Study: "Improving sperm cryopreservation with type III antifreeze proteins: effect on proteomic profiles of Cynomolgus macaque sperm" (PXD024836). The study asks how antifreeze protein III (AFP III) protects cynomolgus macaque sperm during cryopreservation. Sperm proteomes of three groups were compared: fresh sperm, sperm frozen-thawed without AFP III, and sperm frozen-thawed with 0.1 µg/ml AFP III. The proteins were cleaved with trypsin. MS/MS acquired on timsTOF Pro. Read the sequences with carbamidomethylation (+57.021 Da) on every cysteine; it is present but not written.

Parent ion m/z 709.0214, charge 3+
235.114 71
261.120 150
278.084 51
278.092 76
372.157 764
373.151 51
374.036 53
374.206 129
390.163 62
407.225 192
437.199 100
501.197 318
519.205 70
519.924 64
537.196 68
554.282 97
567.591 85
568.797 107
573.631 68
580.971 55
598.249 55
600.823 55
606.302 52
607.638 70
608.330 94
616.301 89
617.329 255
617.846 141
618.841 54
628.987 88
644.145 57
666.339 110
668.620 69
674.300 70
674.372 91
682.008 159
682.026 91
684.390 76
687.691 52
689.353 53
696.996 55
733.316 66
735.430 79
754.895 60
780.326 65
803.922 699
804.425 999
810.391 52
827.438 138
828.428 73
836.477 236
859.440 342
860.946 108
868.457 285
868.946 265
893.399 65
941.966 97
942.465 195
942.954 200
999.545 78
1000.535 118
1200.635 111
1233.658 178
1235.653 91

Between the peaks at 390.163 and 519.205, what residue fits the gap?
The two peaks differ by 129.042; this matches glutamate (E), residue mass 129.043.

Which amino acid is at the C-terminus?
Lysine [K].

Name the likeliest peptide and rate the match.
* ELM[+15.9949]EPYIPHYTSLKPYK	99%

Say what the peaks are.
235.114 is internal PH; 261.120 is internal PY; 372.157 is b3-H2O; 374.206 is internal PYI; 390.163 is b3; 407.225 is y3; 501.197 is b4-H2O; 519.205 is b4; 537.196 is internal M[+15.9949]EPY; 568.797 is y9²⁺; 598.249 is b5-H2O; 608.330 is y10-H2O²⁺; 617.329 is y10²⁺; 687.691 is parent-CH4SO³⁺; 735.430 is y6; 803.922 is y13²⁺; 804.425 is y13²⁺ 13C; 836.477 is y7; 859.440 is y14-H2O²⁺; 868.457 is y14²⁺; 941.966 is y15²⁺; 942.465 is y15²⁺ 13C; 999.545 is y8; 1233.658 is y10